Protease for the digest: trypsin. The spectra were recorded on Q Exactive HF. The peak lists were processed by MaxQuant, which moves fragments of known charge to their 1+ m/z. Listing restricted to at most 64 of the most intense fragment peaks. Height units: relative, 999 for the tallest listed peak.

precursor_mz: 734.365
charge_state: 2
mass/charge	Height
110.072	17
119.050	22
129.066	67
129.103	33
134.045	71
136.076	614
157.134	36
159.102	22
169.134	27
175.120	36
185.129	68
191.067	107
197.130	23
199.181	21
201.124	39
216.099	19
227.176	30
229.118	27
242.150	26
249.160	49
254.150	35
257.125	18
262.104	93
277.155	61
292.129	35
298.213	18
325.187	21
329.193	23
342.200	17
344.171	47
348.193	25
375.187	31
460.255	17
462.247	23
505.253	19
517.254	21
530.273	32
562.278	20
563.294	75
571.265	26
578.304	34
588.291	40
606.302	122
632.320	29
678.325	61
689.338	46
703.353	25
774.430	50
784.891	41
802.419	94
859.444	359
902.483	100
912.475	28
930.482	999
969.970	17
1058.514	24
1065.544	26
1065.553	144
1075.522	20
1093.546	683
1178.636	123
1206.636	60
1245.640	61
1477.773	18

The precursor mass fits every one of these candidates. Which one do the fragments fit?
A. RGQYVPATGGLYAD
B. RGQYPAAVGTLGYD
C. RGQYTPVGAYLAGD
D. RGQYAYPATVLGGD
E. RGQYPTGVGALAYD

The peptide is RGQYTPVGAYLAGD (C).

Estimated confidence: 0.99
Annotated peaks: 930.482 b9, 1093.546 b10, 136.076 imm. Y, 859.444 b8, 1065.553 a10, 1178.636 a11, 606.302 b5, 191.067 y2, 902.483 a9, 802.419 b7, 262.104 y3, 134.045 y1, 185.129 int. LA, 129.066 int. GA, 277.155 int. YL, 1206.636 b11, 774.430 a7, 249.160 int. YL-CO, 588.291 b5-H2O, 157.134 int. LA-CO, 254.150 int. PVG, 292.129 int. QY, 578.304 a5, 375.187 y4, 912.475 b9-H2O, 169.134 int. PV-CO, 242.150 int. LAG, 703.353 b6, 348.193 int. AYL, 197.130 int. PV, 325.187 int. PVGA, 505.253 b4